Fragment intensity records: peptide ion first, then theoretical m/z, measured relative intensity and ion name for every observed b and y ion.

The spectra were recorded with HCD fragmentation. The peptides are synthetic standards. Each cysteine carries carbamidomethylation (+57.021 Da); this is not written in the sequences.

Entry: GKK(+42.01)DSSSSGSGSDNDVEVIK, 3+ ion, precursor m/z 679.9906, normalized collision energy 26
147.113 609 y1
186.124 140 b2
260.197 579 y2
323.164 20 b6 2+
356.229 110 b3
359.265 340 y3
366.680 20 b7 2+
410.196 70 b8 2+
438.707 180 b9 2+
466.240 30 y8 2+
471.256 170 b4
482.223 260 b10 2+
488.308 460 y4
509.756 180 y9 2+
510.733 170 b11 2+
538.267 200 y10 2+
554.249 180 b12 2+
558.288 190 b5
581.783 300 y11 2+
587.376 400 y5
610.294 220 y12 2+
611.763 160 b13 2+
645.320 290 b6
653.810 140 y13 2+
668.784 50 b14 2+
697.326 90 y14 2+
702.403 450 y6
726.298 180 b15 2+
732.352 310 b7
775.832 100 b16 2+
784.358 60 y16 2+
816.446 739 y7
819.384 310 b8
840.353 190 b17 2+
876.406 480 b9
889.887 130 b18 2+
931.473 949 y8
946.429 60 b19 2+
963.438 370 b10
1018.505 839 y9
1020.459 210 b11
1075.527 999 y10
1107.491 20 b12
1162.559 320 y11
1219.580 240 y12
1222.518 30 b13
1306.612 50 y13

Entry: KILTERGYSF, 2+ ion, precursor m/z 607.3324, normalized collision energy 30
166.086 70 y1
242.186 120 b2
253.118 70 y2
355.270 60 b3
481.277 50 b8 2+
524.793 90 b9 2+
629.304 40 y5
758.347 60 y6
859.394 310 y7
961.547 40 b8
972.479 999 y8
1048.579 10 b9
1085.563 380 y9

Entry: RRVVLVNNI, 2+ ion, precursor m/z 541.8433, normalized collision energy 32
132.102 71 y1
246.145 250 y2
256.177 54 b4 2+
312.719 178 b5 2+
360.188 268 y3
362.253 303 b6 2+
412.278 36 b3
419.275 696 b7 2+
459.256 54 y4
476.296 999 b8 2+
511.346 71 b4
572.340 36 y5
624.430 107 b5
723.499 161 b6
837.542 178 b7
926.578 36 y8
951.585 54 b8

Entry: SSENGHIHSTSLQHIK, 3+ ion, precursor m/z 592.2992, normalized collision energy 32
147.113 260 y1
175.071 545 b2
260.197 195 y2
397.256 234 y3
431.694 91 b8 2+
457.259 156 y8 2+
525.314 182 y4
525.788 156 y9 2+
569.250 52 b11 2+
582.330 143 y10 2+
612.237 65 b6
638.398 65 y5
650.860 221 y11 2+
679.370 467 y12 2+
689.821 182 b13 2+
725.321 52 b7
725.430 260 y6
736.392 986 y13 2+
758.350 143 b14 2+
800.913 999 y14 2+
826.478 234 y7
844.429 363 y15 2+
913.510 532 y8
1050.569 532 y9
1163.653 91 y10
1378.635 65 b13

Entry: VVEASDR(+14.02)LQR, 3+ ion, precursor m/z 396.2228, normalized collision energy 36
175.119 699 y1
199.144 230 b2
293.693 989 y4 2+
303.178 210 y2
351.206 30 y5 2+
394.722 150 y6 2+
416.262 370 y3
430.241 679 y7 2+
486.256 200 b5
494.762 999 y8 2+
544.296 589 y9 2+
771.400 140 b7

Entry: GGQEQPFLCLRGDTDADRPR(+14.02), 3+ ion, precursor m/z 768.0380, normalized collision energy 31
115.050 40 b2
189.135 50 y1
221.648 160 y3 2+
243.109 190 b3
286.187 40 y2
314.680 220 y5 2+
372.151 210 b4
422.717 250 y7 2+
442.288 120 y3
500.210 70 b5
628.353 30 y5
643.334 20 y11 2+
723.349 80 y12 2+
779.891 20 y13 2+
844.427 60 y7
853.426 80 y14 2+
901.952 999 y15 2+
965.981 180 y16 2+
1030.503 140 y17 2+
1458.679 60 b13
1674.754 20 b15